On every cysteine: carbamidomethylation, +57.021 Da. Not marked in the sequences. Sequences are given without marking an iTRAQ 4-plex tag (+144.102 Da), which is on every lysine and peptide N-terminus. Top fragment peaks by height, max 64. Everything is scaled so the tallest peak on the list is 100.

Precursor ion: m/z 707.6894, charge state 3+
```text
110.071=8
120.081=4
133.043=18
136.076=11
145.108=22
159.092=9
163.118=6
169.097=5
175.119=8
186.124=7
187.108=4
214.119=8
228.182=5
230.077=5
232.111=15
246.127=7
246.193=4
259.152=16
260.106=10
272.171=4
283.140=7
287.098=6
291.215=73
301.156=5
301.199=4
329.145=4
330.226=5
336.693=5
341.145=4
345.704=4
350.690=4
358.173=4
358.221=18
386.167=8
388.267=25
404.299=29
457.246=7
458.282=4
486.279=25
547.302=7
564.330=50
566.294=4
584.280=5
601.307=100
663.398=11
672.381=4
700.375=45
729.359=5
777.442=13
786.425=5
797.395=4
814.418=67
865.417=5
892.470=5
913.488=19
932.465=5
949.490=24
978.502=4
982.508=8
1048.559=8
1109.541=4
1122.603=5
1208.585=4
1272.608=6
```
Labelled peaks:
* 601.307 = b(4)
* 291.215 = y(1)
* 814.418 = b(6)
* 564.330 = y(3)
* 700.375 = b(5)
* 404.299 = y(2)
* 486.279 = b(3)
* 949.490 = y(7)
* 145.108 = tag ion
* 913.488 = b(7)
* 358.221 = b(2)
* 133.043 = imm(C(cam))
* 259.152 = b(1)
* 232.111 = int VC-CO
* 777.442 = y(5)
* 663.398 = y(4)
* 260.106 = int VC
* 214.119 = int VN
* 1048.559 = y(8)
* 386.167 = int VGDN
* 186.124 = int VN-CO
* 547.302 = y(3)-NH3
* 287.098 = int GDN
* 584.280 = b(4)-NH3
* 892.470 = y(6)
* 786.425 = a(6)
* 330.226 = a(2)
* 932.465 = y(7)-NH3
* 230.077 = int DN
* 329.145 = int DVN
* 672.381 = a(5)
* 797.395 = b(6)-NH3
* 458.282 = a(3)
* 1208.585 = y(9)
Possible sequences: {"NVQDVNVCVGDNVCIK": "strong, 90%"}
Mods: only the fixed ones; Formula: C82[13C]6H149N25[15N]2O29S2; Monoisotopic mass: 2120.0598 Da; Precursor error: -6.3 ppm; Explained intensity: 78%; From protein: Hyaluronidase PH-20 (Spam1, P48794); Species: Mus musculus; Residues the ladder does not order: none

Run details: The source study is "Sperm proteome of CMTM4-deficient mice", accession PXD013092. Sample from Mus musculus. Experimental condition: material: sperm; itraq mix: Cmtm4 knockout and wild type. The protein sample was treated with trypsin for digestion. Spectra from Q Exactive.